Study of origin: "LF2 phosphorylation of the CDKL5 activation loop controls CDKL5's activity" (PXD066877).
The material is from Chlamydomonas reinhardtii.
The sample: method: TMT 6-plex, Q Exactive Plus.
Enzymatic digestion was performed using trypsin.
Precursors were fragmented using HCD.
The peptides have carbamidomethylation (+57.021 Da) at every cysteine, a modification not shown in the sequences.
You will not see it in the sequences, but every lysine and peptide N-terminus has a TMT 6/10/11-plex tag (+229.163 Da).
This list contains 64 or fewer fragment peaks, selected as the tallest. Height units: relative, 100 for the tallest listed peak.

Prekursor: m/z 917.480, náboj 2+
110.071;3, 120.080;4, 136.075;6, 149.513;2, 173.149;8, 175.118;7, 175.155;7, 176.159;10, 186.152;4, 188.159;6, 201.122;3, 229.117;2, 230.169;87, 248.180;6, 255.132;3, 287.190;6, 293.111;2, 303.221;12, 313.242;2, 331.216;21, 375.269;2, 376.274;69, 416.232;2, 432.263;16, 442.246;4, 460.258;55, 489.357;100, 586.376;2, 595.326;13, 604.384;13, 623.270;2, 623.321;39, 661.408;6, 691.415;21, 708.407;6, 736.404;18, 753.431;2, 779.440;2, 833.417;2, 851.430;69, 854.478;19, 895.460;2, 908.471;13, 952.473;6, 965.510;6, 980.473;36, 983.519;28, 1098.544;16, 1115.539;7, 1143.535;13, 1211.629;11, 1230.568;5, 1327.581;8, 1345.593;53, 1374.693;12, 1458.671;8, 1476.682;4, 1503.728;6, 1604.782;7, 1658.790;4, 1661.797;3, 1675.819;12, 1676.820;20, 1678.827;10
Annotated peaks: 136.075 -> Imm-Y, 201.122 -> internal LD-CO, 229.117 -> internal LD, 230.169 -> intact tag, 293.111 -> internal EY, 303.221 -> a1, 331.216 -> b1, 376.274 -> y1, 432.263 -> a2, 442.246 -> b2-H2O, 460.258 -> b2, 489.357 -> y2, 586.376 -> y3-H2O, 595.326 -> a3, 604.384 -> y3, 623.321 -> b3, 691.415 -> y4, 708.407 -> a4, 736.404 -> b4, 833.417 -> b5-H2O, 851.430 -> b5, 854.478 -> y5, 908.471 -> prec-H2O²⁺, 952.473 -> a6, 965.510 -> y6-H2O, 980.473 -> b6, 983.519 -> y6, 1098.544 -> y7, 1115.539 -> a7, 1143.535 -> b7, 1211.629 -> y8, 1230.568 -> b8, 1327.581 -> b9-H2O, 1345.593 -> b9, 1374.693 -> y9, 1458.671 -> b10, 1503.728 -> y10
Peptide call: TEYLDEYSDIK - 99%
Modifications: only the fixed ones; Matched intensity: 85%; Cleavages seen: 10 of 10; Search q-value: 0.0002; Protein match: Uncharacterized protein (CHLRE_03g200950v5, A8IXN7); Residues: 28-38; Species: Chlamydomonas reinhardtii